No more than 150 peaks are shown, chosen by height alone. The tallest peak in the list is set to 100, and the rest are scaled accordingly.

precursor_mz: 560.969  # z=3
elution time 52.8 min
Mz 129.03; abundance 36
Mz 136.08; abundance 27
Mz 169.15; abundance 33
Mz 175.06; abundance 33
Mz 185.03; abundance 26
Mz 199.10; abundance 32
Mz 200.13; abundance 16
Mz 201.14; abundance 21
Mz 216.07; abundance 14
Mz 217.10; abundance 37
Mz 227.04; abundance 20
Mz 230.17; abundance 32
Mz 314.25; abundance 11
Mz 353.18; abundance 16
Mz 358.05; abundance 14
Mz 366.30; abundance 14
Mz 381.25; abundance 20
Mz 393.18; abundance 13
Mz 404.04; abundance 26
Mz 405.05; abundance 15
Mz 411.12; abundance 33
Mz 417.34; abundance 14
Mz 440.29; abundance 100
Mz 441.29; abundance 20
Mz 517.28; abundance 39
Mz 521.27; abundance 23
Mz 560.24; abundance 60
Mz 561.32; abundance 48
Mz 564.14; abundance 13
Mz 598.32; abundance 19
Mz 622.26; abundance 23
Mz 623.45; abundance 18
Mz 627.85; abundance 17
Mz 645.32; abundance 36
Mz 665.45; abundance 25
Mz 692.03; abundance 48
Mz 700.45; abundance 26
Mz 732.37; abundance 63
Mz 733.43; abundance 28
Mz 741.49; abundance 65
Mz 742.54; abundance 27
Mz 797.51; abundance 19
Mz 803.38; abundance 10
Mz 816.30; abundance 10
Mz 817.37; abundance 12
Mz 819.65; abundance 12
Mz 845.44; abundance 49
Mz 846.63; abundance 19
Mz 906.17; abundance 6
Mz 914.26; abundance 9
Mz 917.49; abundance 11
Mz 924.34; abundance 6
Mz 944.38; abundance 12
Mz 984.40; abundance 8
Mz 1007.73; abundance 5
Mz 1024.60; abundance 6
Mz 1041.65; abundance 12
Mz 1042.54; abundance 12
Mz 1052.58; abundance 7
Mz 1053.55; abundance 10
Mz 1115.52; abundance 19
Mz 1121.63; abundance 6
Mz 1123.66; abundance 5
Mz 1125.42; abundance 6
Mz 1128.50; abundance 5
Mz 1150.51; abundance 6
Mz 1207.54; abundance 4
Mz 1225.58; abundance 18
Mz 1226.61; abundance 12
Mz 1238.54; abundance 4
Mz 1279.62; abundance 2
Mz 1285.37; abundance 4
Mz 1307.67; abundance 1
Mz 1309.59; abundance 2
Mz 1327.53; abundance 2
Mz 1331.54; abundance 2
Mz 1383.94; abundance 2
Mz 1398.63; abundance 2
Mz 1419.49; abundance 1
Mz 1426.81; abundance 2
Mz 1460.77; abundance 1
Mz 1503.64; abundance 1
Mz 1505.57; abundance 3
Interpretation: TQPEPSPVLSQLTQR (99%)
Mods: none | Theoretical neutral mass: 1679.8842 Da | Intensity explained: 28% | Cleavages seen: 11 of 14 | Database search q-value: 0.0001 | Residues whose order the peaks leave open: T1-Q2, P3-E4, T13-Q14
Peak annotations: y1 (175.06), y3 (404.04), y4 (517.28), y5 (645.32), y6 (732.37), y7 (845.44), y8 (944.38), y9 (1041.65), y9++ (521.27), y10 (1128.50), y11 (1225.58), b2 (230.17), y9-NH3 (1024.60), b6-H2O (622.26), y6 iso1 (733.43), y7 iso1 (846.63), y11 iso1 (1226.61)

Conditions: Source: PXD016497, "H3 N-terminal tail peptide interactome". The sample was prepared from Xenopus laevis. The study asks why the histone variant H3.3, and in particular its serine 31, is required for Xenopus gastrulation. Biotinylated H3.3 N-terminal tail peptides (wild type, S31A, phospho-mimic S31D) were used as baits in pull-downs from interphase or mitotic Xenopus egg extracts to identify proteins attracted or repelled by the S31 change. Recorded for this sample: material: egg extract; extract: biotinylated H3.3 N-terminal tail peptide pull-down, streptavidin beads. enzyme=trypsin. Which instrument and fragmentation? Orbitrap Fusion and HCD. MS2 resolution: low (0.5 m/z tolerance).